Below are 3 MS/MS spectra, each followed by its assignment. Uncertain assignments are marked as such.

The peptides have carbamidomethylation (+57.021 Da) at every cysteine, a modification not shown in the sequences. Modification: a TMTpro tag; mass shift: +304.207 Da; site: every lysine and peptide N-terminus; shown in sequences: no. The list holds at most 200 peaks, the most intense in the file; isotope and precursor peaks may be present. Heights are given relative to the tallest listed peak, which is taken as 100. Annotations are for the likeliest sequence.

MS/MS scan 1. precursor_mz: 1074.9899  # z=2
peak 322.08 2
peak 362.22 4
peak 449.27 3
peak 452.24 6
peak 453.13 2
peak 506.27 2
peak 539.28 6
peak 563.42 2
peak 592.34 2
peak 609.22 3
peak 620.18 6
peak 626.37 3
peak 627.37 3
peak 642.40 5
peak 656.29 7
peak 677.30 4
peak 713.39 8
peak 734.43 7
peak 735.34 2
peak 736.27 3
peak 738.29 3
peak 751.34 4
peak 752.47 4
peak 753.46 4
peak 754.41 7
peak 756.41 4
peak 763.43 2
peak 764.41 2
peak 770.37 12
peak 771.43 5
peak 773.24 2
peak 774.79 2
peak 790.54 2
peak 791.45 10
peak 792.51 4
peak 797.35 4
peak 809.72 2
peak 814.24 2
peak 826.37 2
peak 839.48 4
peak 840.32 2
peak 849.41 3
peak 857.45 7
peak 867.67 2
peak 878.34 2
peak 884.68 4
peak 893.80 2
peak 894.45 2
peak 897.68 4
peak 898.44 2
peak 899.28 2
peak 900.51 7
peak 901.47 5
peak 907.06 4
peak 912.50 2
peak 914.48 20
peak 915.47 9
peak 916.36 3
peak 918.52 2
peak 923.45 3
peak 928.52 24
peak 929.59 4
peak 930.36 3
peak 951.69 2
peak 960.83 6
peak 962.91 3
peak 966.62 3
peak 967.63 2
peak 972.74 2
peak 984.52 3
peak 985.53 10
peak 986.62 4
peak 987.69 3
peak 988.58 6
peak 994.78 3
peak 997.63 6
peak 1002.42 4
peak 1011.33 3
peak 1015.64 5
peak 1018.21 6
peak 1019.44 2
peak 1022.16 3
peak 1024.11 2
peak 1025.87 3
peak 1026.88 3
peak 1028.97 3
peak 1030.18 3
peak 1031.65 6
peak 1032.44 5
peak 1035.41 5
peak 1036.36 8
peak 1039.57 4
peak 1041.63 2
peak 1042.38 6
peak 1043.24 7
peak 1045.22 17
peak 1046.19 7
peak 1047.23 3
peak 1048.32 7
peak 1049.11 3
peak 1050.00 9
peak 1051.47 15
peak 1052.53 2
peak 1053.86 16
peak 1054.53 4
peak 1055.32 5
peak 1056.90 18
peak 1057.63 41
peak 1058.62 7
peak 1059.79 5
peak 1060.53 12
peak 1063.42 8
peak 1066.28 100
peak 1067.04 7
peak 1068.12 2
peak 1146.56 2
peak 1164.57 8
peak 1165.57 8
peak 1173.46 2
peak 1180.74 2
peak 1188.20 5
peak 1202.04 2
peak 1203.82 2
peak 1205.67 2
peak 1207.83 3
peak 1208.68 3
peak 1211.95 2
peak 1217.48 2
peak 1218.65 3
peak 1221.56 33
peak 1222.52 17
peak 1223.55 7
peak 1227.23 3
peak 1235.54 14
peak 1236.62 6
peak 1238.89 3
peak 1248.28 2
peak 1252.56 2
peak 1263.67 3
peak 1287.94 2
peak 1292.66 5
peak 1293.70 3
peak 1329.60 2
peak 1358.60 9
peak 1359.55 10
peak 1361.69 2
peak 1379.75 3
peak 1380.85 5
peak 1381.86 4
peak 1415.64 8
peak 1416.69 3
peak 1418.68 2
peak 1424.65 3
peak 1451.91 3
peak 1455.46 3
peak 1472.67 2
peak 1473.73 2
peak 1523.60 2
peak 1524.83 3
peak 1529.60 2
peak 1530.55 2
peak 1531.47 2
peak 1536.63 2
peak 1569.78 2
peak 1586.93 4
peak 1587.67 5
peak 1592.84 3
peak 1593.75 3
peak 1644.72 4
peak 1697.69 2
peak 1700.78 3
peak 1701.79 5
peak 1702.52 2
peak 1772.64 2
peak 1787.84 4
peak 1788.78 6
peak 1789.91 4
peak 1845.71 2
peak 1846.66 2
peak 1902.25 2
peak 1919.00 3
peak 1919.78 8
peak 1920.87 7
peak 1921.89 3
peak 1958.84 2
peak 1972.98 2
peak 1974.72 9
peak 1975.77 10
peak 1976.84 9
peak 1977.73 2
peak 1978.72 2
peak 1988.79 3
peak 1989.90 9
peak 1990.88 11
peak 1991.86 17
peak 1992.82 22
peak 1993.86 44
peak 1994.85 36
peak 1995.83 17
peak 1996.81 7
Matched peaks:
y4: 452.24
y5 +S: 539.28
y6 +S: 626.37
y7 +S: 713.39
y8 +G: 770.37
y9 +S: 857.45
y10 +G: 914.48
y12 +SY: 1164.57
y13 +G: 1221.56
y14 +H: 1358.60
y15 +G: 1415.64
y16 +G: 1472.67
y17 +G: 1529.60
y20 +GGG: 1700.78
y21 +S: 1787.84
b1 +G: 362.22
b2 +S: 449.27
b3 +G: 506.27
b4 +G: 563.42
b6 +GG: 677.30
b7 +G: 734.43
b8 +G: 791.45
b9 +H: 928.52
b10 +G: 985.53
b12 +SY: 1235.54
b13 +G: 1292.66
b14 +S: 1379.75
y11-NH3: 1060.53
y12-H2O: 1146.56
b11-H2O: 1054.53
b14-H2O: 1361.69
b15-H2O: 1418.68
b17-H2O: 1592.84
a5: 592.34
a8: 763.43
a9: 900.51
p-H2O^2+: 1066.28
y4 M+1: 453.13
b7 M+1: 735.34
y8 M+1: 771.43
b8 M+1: 792.51
y10 M+1: 915.47
b9 M+1: 929.59
b10 M+1: 986.62
y13 M+1: 1222.52
b12 M+1: 1236.62
b13 M+1: 1293.70
y15 M+1: 1416.69
y16 M+1: 1473.73
y17 M+1: 1530.55
Candidate sequences:
1. GSGGGGGGHGSYGSGSSSGGYR | firm
Bond coverage: 17 of 21
Protein match: Keratin, type II cytoskeletal 1 (KRT1, P04264)

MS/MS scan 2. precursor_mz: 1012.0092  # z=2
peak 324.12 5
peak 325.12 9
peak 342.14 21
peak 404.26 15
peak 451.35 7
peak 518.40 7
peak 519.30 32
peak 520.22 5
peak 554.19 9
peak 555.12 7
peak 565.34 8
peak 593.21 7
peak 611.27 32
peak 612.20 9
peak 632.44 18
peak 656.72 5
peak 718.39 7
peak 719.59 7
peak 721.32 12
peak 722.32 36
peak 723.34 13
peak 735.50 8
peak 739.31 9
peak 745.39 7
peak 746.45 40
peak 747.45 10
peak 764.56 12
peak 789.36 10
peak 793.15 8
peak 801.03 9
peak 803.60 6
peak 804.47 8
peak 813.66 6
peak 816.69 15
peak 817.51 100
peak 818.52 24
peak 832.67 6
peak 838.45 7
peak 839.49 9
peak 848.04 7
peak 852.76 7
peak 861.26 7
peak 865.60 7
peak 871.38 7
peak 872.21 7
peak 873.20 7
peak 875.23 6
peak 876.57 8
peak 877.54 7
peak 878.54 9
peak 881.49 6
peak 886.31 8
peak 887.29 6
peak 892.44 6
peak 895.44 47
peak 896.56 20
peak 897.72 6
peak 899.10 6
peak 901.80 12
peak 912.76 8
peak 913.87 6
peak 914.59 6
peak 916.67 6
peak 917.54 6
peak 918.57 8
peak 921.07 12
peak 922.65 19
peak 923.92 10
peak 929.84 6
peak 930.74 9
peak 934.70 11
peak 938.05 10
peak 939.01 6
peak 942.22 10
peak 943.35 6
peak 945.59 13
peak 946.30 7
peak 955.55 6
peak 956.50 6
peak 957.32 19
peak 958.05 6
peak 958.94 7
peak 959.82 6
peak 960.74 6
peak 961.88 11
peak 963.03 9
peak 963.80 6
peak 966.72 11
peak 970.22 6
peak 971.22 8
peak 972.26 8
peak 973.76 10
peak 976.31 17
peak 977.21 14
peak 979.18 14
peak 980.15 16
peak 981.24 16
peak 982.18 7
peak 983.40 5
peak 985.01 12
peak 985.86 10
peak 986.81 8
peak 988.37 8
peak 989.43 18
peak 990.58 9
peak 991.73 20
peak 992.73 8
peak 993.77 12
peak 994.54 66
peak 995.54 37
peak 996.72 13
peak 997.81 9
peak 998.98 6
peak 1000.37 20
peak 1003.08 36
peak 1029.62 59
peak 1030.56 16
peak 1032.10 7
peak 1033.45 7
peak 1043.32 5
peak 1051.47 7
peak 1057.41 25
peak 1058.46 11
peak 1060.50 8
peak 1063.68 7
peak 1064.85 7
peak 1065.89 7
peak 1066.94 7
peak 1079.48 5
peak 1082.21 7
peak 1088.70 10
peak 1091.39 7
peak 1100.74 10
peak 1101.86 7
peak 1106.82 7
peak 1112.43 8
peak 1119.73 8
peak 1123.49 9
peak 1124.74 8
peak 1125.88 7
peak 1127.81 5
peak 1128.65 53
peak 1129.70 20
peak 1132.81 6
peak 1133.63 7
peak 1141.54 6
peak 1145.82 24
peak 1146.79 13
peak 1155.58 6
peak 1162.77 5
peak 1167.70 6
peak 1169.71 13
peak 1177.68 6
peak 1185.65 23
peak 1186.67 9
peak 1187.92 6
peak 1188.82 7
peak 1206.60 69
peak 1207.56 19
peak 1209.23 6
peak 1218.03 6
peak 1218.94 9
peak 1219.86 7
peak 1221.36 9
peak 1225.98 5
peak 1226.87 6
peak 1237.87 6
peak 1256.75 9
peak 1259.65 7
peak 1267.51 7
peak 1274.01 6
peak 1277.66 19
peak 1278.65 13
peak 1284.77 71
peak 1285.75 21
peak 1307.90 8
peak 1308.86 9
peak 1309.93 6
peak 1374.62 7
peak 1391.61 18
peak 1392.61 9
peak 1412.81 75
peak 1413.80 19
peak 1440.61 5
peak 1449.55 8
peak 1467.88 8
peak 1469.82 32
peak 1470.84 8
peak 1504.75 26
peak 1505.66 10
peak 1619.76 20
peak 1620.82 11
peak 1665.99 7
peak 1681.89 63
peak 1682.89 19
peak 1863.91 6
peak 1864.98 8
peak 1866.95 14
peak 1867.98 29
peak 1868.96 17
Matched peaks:
y2 +WH: 342.14
y4 +PD: 554.19
y5 +G: 611.27
y6 +Q: 739.31
y7 +V: 838.45
y8 +G: 895.44
y9 +V: 994.54
y11 +PD: 1206.60
y12 +A: 1277.66
y13 +N: 1391.61
y14 +I: 1504.75
y15 +D: 1619.76
b1 +V: 404.26
b2 +D: 519.30
b3 +I: 632.44
b4 +N: 746.45
b5 +A: 817.51
b6 +P: 914.59
b7 +D: 1029.62
b8 +V: 1128.65
b9 +G: 1185.65
b10 +V: 1284.77
b11 +Q: 1412.81
b12 +G: 1469.82
b14 +PD: 1681.89
b15 +W: 1867.98
y6-H2O: 721.32
y6-NH3: 722.32
y12-H2O: 1259.65
y13-NH3: 1374.62
b9-H2O: 1167.70
a4: 718.39
a10: 1256.75
p-H2O^2+: 1003.08
b2 M+1: 520.22
y5 M+1: 612.20
y6-NH3 M+1: 723.34
b4 M+1: 747.45
b5 M+1: 818.52
y9 M+1: 995.54
b7 M+1: 1030.56
b8 M+1: 1129.70
b9 M+1: 1186.67
y11 M+1: 1207.56
y12 M+1: 1278.65
b10 M+1: 1285.75
y13 M+1: 1392.61
b11 M+1: 1413.80
b12 M+1: 1470.84
y14 M+1: 1505.66
y15 M+1: 1620.82
b14 M+1: 1682.89
b15 M+1: 1868.96
Candidate sequences:
1. VDINAPDVGVQGPDWH | firm
Bond coverage: 14 of 15
Protein match: Neuroblast differentiation-associated protein AHNAK (AHNAK, Q09666)

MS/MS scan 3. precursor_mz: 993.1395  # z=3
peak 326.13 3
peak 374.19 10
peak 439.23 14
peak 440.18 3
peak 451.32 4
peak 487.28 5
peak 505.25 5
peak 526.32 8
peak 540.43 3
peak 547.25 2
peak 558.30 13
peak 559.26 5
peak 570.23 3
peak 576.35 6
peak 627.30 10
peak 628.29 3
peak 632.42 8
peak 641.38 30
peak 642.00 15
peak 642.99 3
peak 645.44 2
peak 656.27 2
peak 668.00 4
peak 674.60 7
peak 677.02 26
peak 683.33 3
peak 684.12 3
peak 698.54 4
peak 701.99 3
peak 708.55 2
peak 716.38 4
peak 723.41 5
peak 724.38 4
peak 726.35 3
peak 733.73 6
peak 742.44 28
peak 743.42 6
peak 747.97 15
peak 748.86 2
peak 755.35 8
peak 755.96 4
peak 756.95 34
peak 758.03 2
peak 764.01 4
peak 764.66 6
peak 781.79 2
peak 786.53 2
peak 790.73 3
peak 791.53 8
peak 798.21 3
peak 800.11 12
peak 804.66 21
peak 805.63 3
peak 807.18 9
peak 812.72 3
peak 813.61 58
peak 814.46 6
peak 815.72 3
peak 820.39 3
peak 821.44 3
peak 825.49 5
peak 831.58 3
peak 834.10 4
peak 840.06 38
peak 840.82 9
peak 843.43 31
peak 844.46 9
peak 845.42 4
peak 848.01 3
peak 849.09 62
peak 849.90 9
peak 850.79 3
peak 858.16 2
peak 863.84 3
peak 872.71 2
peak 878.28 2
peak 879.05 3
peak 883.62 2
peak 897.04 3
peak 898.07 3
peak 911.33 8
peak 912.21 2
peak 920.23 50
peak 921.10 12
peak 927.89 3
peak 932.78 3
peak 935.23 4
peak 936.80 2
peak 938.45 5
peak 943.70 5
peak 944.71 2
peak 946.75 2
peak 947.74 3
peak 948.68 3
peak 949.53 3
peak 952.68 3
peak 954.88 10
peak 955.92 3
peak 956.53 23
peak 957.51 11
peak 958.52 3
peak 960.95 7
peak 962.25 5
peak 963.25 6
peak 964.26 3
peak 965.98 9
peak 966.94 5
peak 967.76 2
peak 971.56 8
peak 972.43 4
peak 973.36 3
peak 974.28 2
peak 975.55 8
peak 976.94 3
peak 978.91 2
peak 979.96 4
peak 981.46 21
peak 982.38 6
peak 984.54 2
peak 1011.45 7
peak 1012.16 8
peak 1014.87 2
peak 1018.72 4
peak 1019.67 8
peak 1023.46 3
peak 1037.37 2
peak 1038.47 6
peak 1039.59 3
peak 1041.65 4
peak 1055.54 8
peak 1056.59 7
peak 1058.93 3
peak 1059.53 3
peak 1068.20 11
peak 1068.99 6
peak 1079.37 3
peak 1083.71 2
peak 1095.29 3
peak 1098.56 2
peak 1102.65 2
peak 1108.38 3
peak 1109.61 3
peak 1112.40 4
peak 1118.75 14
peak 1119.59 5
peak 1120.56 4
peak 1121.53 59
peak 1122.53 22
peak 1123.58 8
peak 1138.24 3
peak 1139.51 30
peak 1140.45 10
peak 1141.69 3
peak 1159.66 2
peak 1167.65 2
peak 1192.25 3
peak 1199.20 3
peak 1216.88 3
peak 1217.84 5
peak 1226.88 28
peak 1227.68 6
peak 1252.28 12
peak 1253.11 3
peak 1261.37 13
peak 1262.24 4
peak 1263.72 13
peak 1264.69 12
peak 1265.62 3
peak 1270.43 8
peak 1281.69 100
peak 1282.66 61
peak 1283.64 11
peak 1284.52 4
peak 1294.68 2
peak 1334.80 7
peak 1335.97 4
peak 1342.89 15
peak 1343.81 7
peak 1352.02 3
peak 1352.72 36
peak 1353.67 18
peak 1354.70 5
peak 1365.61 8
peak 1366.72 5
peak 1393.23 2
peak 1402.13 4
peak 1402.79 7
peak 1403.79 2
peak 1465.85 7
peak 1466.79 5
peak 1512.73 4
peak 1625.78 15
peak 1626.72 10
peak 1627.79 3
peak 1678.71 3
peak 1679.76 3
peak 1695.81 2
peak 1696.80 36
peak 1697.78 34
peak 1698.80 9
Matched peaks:
y3 +YTR: 439.23
y4 +S: 526.32
y5 +T: 627.30
y6 +D: 742.44
y7 +T: 843.43
y8 +L: 956.53
y9 +V: 1055.54
y11 +PE: 1281.69
y11^2+: 641.38
y12 +A: 1352.72
y12^2+: 677.02
y13 +L: 1465.85
y14^2+ +F: 807.18
y16^2+ +PE: 920.23
b4: 821.44
b5 +C: 981.46
b6 +G: 1038.47
b7 +T: 1139.51
b9 +PE: 1365.61
b10 +F: 1512.73
b10^2+: 756.95
b11 +L: 1625.78
b11^2+: 813.61
b12 +A: 1696.80
b12^2+: 849.09
b16^2+: 1068.20
b17^2+ +T: 1118.75
b19^2+ +DT: 1226.88
b20^2+ +S: 1270.43
y11-H2O: 1263.72
b3-H3PO4: 576.35
b4-H3PO4: 723.41
b7-H2O: 1121.53
b12-H3PO4^2+: 800.11
b12-H2O^2+: 840.06
b20-H2O^2+: 1261.37
b21-H2O^2+: 1342.89
y3 M+1: 440.18
y5 M+1: 628.29
y6 M+1: 743.42
y7 M+1: 844.46
y8 M+1: 957.51
b5 M+1: 982.38
b6 M+1: 1039.59
b7-H2O M+1: 1122.53
b7 M+1: 1140.45
y11-H2O M+1: 1264.69
y11 M+1: 1282.66
y12 M+1: 1353.67
b9 M+1: 1366.72
y13 M+1: 1466.79
b11 M+1: 1626.72
b12 M+1: 1697.78
Candidate sequences:
1. TS(ph)TFCGTPEFLAPEVLTDTSYTR | fair
2. TST(ph)FCGTPEFLAPEVLTDTSYTR | speculative
3. T(ph)STFCGTPEFLAPEVLTDTSYTR | speculative
Protein match: Serine/threonine-protein kinase N1 (PKN1, Q16512)

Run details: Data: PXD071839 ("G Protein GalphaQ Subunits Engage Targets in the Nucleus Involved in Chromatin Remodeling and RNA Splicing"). The material is from Homo sapiens. Conditions of this sample: strain: HEK293A; material: cells; extract: streptavidin pulldown of biotinylated proteins; multiplexed conditions: Galphaq(Q209L)-TurboID, Galphaq(wild type)-TurboID, TurboID-CaaX control. The sample was digested using trypsin. The spectra come from Orbitrap Fusion, and fragmentation was by CID. Low-resolution MS/MS; allow 0.5 m/z on fragment masses.